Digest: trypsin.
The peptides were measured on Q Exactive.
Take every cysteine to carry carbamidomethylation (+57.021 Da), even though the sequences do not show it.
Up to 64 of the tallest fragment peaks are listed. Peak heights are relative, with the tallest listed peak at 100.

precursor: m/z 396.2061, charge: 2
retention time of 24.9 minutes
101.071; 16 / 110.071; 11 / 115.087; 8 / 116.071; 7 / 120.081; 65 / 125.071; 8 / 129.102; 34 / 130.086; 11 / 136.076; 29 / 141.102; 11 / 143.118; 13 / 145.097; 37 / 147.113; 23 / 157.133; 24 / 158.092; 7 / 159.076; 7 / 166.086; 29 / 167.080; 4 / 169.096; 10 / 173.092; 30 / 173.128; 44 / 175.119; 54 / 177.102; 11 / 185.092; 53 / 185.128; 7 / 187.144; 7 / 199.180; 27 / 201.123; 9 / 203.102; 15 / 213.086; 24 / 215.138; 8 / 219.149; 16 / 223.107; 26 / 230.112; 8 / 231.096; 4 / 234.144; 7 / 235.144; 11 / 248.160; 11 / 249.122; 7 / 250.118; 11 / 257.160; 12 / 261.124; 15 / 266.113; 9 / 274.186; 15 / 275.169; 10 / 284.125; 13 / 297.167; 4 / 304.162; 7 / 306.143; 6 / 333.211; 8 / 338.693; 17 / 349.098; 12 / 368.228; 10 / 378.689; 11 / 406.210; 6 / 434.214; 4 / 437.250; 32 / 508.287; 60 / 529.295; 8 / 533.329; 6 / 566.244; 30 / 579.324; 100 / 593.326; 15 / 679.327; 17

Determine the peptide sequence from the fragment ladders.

With a charge of 2+, the precursor at m/z 396.2061 amounts to 790.398 Da as a neutral molecule.

y series | from C-terminus | start H2O + H+ (19.018):
y1 175.119: +156.101 = R
y2 274.186: +99.067 = V
y3 437.250: +163.064 = Y
y4 508.287: +71.037 = A
y5 579.324: +71.037 = A
From the last y ion to the whole peptide (MH+): 212.08 = a gap consistent with D + P

b ions read from the N-terminal end; the starting point is a proton (1.007):
b2 213.086: +212.079 = a gap consistent with D + P
b3 284.125: +71.039 = A

These steps get as far as <212.079>AAYVR, leaving the gaps open.

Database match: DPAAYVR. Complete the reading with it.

Gap 212.079 -> DP (212.080)
The whole peptide comes to 790.397 Da, against 790.398 measured.

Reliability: very strong, 99%
Fragment ions:
136.076 → imm(Y)
158.092 → y1-NH3
175.119 → y1
185.092 → a2
213.086 → b2
257.160 → y2-NH3
266.113 → b3-H2O
274.186 → y2
284.125 → b3
306.143 → AAY internal
338.693 → y6²⁺
437.250 → y3
508.287 → y4
579.324 → y5